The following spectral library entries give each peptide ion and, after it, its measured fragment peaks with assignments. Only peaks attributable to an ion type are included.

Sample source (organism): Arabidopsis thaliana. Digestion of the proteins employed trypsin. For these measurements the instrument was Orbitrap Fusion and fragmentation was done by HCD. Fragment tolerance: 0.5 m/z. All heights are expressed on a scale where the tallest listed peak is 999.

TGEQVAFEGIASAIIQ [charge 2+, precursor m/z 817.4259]
<peaks>
> 243.2 263 [y2-NH3]
> 260.1 999 [y2 or a3]
> 416.2 173 [b4]
> 487.3 229 [a5]
> 498.2 169 [b5-NH3]
> 513.2 196 [y5-H2O]
> 514.3 199 [y5-NH3]
> 515.2 211 [b5]
> 558.4 197 [a6]
> 568.2 170 [b6-H2O]
> 586.3 578 [b6]
> 587.4 278 [b6 13C]
> 716.4 255 [b7-NH3]
> 733.3 178 [b7]
> 901.3 164 [b9-H2O or y9]
> 919.4 475 [b9]
> 920.4 228 [b9 13C]
> 1032.5 196 [b10]
> 1243.6 210 [b13-H2O]
</peaks>
Certainty: confident

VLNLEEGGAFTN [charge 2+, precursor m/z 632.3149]
<peaks>
> 213.2 388 [b2]
> 217.1 337 [y2-NH3]
> 234.1 999 [y2]
> 327.2 421 [b3]
> 363.2 241 [y3-H2O]
> 381.2 102 [y3]
> 412.3 131 [a4]
> 440.2 129 [b4]
> 569.3 162 [b5]
> 623.4 107 [precursor-H2O^2]
> 698.4 120 [b6]
> 795.4 144 [b8-NH3]
> 812.4 493 [b8]
> 813.4 249 [b8 13C]
> 866.4 142 [b9-NH3]
> 883.4 241 [b9]
> 884.5 104 [b9 13C]
</peaks>
Certainty: confident